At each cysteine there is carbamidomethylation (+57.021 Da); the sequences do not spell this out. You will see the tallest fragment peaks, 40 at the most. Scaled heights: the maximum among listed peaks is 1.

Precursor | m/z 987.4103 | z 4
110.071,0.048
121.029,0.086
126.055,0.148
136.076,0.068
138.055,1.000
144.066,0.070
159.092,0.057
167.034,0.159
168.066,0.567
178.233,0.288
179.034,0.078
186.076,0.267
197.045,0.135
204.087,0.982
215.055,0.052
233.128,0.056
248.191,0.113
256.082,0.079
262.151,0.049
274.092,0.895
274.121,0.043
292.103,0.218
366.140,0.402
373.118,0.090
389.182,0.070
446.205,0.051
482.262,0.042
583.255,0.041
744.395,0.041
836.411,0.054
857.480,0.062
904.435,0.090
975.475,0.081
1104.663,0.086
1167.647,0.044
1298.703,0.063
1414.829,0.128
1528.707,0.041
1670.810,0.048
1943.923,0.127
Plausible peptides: none found

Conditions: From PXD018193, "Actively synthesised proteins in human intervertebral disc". Source species: Homo sapiens. Recorded for this sample: material: nucleus pulposus; clinical group: adolescent idiopathic scoliosis (young, non-degenerated); treatment: ex vivo explant culture with heavy arginine and lysine in hypoxia (1% oxygen); time: 7 days; medium: arginine- and lysine-free alpha-MEM with 10% dialysed FBS, Arg6 and Lys4. Protease for the digest: trypsin. Instrument = Orbitrap Fusion Lumos; fragmentation = HCD.